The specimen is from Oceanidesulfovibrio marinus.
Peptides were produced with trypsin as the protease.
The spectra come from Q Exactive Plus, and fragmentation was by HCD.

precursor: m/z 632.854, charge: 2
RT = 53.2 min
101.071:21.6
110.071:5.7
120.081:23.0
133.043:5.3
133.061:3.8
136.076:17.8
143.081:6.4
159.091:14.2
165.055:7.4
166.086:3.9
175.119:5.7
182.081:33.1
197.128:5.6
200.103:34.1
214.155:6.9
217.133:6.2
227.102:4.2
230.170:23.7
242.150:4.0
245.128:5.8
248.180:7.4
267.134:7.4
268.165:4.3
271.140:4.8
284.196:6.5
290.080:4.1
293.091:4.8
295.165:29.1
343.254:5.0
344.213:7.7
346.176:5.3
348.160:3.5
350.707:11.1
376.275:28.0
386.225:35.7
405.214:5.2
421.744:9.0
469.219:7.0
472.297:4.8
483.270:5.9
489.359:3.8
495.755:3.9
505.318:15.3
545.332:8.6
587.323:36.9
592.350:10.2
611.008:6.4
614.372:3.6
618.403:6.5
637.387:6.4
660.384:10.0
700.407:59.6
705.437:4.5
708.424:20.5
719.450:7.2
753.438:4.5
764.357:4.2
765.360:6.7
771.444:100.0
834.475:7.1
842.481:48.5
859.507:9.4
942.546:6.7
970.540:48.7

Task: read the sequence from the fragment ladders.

A precursor at m/z 632.854 with charge 2+ means a neutral mass of 1263.693 Da.

We read the b series from the N-terminus, starting from a proton (1.007):
b1 343.254: +342.247 = L/I with the terminal +229.16
b2 472.297: +129.043 = E
b3 587.323: +115.026 = D
b4 700.407: +113.084 = L/I
b5 771.444: +71.037 = A
b6 842.481: +71.037 = A
b7 970.540: +128.059 = Q
From: last b ion; to: whole peptide (MH+ - H2O); difference: 276.15 = a gap, perhaps L/I + Y

Sequence with mass gaps: [TMT6plex]-LEDLAAQ[276.15 Da]. L = Leu or Ile.

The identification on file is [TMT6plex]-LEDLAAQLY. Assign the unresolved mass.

- LY: calculated 276.147, observed 276.15
Calculated mass 1263.691 Da; observed 1263.693 Da.

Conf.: secure, 99%
Marked peaks:
- b5, 771.444
- b4, 700.407
- b7, 970.540
- b6, 842.481
- b3, 587.323
- int. AQ, 200.103
- y1, 182.081
- y2, 295.165
- tag ion, 230.170
- Imm-Q, 101.071
- Imm-Y, 136.076
- int. QL-CO, 214.155
- a7, 942.546
- int. AA, 143.081
- y3-H2O, 405.214
- b1, 343.254
- int. AAQ, 271.140
- b2, 472.297
- b5-H2O, 753.438
- int. QL, 242.150